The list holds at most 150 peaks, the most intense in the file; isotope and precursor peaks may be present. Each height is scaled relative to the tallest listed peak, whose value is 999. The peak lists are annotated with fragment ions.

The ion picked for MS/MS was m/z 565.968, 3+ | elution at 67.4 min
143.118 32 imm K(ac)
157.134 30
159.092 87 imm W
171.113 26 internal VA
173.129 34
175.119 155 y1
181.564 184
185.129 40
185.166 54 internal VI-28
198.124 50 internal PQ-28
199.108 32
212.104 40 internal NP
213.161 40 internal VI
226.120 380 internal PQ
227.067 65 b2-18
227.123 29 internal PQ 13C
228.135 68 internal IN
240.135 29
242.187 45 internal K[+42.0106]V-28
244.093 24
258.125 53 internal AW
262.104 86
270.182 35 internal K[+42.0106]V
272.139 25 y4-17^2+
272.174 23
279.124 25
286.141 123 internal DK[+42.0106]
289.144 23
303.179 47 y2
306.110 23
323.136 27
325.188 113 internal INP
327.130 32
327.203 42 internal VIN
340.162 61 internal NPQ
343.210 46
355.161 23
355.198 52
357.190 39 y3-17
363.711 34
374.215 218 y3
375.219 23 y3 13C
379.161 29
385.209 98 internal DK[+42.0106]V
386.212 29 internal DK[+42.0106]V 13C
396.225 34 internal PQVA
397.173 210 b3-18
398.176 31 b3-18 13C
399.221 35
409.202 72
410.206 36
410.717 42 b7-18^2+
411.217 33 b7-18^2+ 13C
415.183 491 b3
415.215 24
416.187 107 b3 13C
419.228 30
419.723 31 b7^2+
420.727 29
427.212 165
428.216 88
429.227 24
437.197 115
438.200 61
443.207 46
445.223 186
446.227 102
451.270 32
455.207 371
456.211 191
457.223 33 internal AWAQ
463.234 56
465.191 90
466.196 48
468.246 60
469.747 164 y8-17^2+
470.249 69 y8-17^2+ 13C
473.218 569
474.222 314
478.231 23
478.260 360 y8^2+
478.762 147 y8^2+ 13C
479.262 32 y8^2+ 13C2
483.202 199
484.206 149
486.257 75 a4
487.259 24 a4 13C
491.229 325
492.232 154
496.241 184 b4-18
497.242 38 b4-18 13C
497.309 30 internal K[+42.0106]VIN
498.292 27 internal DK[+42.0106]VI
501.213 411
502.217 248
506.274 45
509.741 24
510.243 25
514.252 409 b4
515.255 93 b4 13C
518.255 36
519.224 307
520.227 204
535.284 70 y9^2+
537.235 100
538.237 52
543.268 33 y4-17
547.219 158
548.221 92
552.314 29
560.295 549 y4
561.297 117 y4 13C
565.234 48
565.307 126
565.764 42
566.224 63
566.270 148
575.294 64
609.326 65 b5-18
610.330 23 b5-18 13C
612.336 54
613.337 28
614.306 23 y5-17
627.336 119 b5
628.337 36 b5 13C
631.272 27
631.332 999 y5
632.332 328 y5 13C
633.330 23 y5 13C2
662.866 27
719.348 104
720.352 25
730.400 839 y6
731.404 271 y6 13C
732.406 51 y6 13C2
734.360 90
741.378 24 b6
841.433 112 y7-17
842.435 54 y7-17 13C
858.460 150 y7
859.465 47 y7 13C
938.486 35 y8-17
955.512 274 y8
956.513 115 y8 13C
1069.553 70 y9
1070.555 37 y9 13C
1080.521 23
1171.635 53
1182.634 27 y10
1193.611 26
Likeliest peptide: [+42.0106]-SDK[+42.0106]VINPQVAWAQR
Assignment confidence: very strong
Modifications: acetylation on the N-terminus and acetylation on K3 | Theoretical neutral mass: 1694.8740 Da | Matched intensity: 56% | Bonds covered: 11 of 13 | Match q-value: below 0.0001 | Protein: Co-chaperone protein SBA1 (SBA1, P28707) | Location: 2-15 | Protein's organism: Saccharomyces cerevisiae | Residues whose order the peaks leave open: S1-K3

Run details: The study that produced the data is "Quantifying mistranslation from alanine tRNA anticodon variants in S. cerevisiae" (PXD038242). Sample source (organism): Saccharomyces cerevisiae. Experimental condition: material: cells; medium: medium lacking leucine and uracil. Cleaved with trypsin. Fragmentation was carried out by HCD, with Orbitrap Eclipse as the instrument.